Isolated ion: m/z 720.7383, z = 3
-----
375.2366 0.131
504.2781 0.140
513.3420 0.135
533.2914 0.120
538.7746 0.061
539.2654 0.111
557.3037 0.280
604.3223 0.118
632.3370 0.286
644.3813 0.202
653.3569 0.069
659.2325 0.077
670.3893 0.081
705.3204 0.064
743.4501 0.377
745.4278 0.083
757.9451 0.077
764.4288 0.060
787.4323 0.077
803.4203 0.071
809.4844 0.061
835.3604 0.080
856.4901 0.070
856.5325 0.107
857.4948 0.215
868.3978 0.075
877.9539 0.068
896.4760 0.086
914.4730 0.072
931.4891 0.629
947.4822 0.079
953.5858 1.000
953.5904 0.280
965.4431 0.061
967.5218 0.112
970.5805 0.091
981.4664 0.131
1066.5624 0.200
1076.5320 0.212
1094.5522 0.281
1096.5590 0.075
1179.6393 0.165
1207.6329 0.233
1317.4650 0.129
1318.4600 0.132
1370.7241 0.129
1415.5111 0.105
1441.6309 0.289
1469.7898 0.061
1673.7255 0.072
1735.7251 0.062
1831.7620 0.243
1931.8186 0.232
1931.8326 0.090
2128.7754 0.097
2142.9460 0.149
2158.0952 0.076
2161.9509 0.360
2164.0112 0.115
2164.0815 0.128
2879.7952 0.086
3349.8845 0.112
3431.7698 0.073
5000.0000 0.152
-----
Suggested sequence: ILGKDFEQYLPIVMGPVLK
Assignment confidence: 0.90
PTMs: none
Molecular formula: C103H166N22O26S
Calculated monoisotopic mass: 2159.2064 Da
Precursor error: -6.2 ppm
Matched intensity: 40%
Cleavages seen: 8 of 18
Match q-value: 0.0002
Identified fragments:
ion	m/z
y5	513.3420
b9-H2O(2+)	538.7746
b9-NH3(2+)	539.2654
b10(2+)	604.3223
y6	644.3813
y7	743.4501
y8	856.5325
b8	931.4891
y9	953.5858
y17(2+)	967.5218
a9	1066.5624
b9-H2O	1076.5320
b9	1094.5522
a10	1179.6393
b10	1207.6329

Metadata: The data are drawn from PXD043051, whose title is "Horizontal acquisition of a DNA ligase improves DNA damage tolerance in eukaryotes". Sample origin: Adineta vaga. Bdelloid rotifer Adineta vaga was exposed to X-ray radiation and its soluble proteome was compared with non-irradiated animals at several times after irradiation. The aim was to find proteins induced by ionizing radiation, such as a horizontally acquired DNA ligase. Sample conditions: material: whole animal soluble protein extract. Digested with trypsin. Measured on timsTOF Pro.